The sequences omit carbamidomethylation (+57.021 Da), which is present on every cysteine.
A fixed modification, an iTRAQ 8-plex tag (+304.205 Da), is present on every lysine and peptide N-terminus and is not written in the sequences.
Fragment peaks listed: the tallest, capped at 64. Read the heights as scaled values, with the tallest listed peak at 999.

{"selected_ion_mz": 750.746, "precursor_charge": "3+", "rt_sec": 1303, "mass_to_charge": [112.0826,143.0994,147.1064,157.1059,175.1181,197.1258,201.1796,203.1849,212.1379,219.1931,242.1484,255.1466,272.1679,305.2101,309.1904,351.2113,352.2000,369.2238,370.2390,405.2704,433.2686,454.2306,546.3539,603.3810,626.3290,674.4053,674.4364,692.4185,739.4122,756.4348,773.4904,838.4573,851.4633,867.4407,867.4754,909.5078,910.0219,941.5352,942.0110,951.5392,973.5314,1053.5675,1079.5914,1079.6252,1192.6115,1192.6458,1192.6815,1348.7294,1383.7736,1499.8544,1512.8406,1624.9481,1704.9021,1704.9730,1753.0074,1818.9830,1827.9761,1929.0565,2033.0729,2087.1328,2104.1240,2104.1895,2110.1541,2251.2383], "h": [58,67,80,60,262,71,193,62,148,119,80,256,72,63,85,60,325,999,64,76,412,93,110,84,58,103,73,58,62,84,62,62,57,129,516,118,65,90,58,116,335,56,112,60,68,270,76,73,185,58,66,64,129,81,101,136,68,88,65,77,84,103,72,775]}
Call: QLGAVERPLDQLQEPPR (50%); QLGAVERPIDQLQEPPR (50%)
These differ only by I and L, which have the same mass.
Neutral mass: 2249.216 Da
Ions assigned, taking the likeliest candidate: 175.1181 is y1, 272.1679 is y2, 369.2238 is y3, 626.3290 is y5, 739.4122 is y6, 867.4754 is y7, 1192.6458 is y10, 1348.7294 is y11, 1704.9021 is y15, 909.5078 is y16(2+), 433.2686 is b1, 546.3539 is b2, 603.3810 is b3, 674.4053 is b4, 773.4904 is b5, 1383.7736 is b10, 756.4348 is b11(2+), 1624.9481 is b12, 1753.0074 is b13, 941.5352 is b14(2+), 255.1466 is y2-NH3, 352.2000 is y3-NH3, 405.2704 is a1, 454.2306 is int(PLDQ)

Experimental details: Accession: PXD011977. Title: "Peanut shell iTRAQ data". Sample: Arachis hypogaea. Conditions of this sample: run type: fraction series; material: shell; extract: high-pH reversed-phase peptide fraction; itraq channels: mixed treatment conditions. Peptides were produced with trypsin as the protease. Analysis was carried out on TripleTOF 5600.